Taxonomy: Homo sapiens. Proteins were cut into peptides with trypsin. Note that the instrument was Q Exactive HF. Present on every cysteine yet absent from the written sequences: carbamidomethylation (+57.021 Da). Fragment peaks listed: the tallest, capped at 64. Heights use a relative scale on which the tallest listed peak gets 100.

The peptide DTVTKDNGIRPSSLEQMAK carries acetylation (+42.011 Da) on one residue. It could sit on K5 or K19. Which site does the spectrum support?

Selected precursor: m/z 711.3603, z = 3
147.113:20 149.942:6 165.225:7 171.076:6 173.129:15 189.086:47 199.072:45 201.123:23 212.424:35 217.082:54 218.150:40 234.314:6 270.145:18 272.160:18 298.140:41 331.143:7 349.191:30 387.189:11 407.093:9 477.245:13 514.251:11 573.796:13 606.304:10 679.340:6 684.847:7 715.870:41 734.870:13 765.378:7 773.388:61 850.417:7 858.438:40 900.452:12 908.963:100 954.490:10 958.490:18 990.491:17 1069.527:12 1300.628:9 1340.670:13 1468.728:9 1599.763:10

Modification at K5 explains y2 at 218.150, y13++ at 715.870 and y14++ at 773.388; modification at K19 does not. The modification is located at K5, i.e. DTVTK[+42.0106]DNGIRPSSLEQMAK.

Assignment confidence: 99%
Marked peaks:
y1: 147.113
a2: 189.086
b2-H2O: 199.072
y2-NH3: 201.123
b2: 217.082
y2: 218.150
int. TK[+42.0106]: 272.160
b3-H2O: 298.140
int. QMA: 331.143
y3: 349.191
int. TK[+42.0106]D: 387.189
y4: 477.245
int. PSSLE: 514.251
y10++: 573.796
y13++: 715.870
y14++: 773.388
y15++: 858.438
y16-NH3++: 900.452
y16++: 908.963
y17++: 958.490
y9: 990.491